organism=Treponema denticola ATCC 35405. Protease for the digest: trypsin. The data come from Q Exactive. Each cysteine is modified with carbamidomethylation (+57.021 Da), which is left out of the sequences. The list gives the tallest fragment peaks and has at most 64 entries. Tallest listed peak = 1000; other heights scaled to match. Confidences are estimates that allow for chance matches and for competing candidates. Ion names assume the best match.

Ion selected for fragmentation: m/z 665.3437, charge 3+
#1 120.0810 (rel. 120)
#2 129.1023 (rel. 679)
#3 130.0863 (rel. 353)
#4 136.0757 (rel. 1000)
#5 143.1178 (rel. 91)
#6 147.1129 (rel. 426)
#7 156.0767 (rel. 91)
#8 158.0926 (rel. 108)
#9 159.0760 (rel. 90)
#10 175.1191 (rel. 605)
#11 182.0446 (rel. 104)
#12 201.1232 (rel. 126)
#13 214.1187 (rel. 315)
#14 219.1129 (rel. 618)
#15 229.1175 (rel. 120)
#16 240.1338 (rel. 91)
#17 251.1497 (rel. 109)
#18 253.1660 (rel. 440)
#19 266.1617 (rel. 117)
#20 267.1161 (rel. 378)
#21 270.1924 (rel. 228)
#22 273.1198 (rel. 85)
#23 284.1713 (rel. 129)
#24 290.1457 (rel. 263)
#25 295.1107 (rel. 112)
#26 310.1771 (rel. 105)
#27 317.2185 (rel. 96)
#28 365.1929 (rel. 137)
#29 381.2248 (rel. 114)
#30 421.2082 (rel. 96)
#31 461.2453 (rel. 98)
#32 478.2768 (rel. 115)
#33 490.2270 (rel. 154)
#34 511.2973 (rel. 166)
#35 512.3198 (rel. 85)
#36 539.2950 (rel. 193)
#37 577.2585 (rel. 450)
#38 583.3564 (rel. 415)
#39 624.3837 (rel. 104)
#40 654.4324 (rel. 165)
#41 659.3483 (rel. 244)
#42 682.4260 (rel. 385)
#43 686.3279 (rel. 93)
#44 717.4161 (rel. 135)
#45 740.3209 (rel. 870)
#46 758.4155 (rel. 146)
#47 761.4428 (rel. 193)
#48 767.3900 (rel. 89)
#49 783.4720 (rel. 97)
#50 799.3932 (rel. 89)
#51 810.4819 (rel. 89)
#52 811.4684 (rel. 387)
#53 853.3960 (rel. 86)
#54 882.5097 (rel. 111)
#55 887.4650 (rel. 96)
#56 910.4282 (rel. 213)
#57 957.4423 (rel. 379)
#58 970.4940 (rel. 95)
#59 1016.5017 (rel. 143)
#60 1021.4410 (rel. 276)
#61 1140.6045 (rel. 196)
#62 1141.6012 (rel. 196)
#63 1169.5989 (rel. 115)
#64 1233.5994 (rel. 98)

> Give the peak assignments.
147.1129: y1 +K; 284.1713: y2 +H; 511.2973: y4 +NL; 624.3837: y5 +L; 761.4428: y6 +H; 381.2248: y6^2; 270.1924: b2 +LR; 539.2950: b5 +PGD; 686.3279: b6 +M(+15.99); 1021.4410: b9 +GYD; 1233.5994: b11 +IV; 799.3932: b14^2 +HLN; 129.1023: y1-18; 130.0863: y1-17; 266.1617: y2-18; 253.1660: b2-17; 175.1191: b3-18^2; 957.4423: b9-64; 1169.5989: b11-64; 659.3483: parent-18^3; 365.1929: internal-HLN; 478.2768: internal-HLNL; 136.0757: Y immonium

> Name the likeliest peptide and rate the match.
LRPGDM(+15.99)GYDIVHLNLHK (prob. 90%)

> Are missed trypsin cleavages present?
No missed cleavages.